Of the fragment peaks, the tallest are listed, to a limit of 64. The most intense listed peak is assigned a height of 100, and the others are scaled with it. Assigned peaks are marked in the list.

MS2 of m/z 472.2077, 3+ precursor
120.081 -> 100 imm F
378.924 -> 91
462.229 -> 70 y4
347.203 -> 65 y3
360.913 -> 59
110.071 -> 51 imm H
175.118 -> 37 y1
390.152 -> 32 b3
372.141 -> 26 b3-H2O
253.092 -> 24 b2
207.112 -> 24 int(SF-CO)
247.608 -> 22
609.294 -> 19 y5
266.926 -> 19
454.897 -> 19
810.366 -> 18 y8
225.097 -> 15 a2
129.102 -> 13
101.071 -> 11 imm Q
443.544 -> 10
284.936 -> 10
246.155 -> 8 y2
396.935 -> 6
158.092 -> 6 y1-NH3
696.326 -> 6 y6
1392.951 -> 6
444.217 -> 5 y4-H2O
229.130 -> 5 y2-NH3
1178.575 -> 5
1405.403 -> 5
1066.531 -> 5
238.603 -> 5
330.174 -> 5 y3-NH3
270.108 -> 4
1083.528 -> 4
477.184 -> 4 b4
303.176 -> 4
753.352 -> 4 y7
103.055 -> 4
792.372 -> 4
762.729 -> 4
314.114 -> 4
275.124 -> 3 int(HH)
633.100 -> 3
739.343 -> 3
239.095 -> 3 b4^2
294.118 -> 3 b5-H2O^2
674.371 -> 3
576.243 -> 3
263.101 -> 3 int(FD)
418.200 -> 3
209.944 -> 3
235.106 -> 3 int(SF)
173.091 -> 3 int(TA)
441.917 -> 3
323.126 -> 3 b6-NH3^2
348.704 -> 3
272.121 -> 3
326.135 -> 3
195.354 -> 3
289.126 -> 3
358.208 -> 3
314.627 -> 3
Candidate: DHHSQGGSFDTAR - near certain
Chemical formula: C57H83N21O22; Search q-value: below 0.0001; Order not fixed by the main ion series: D1-H2

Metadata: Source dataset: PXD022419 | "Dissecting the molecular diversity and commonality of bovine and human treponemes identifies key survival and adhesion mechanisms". Conditions of this sample: material: cell pellet. The protease used was trypsin. The mass spectrometer was Q Exactive.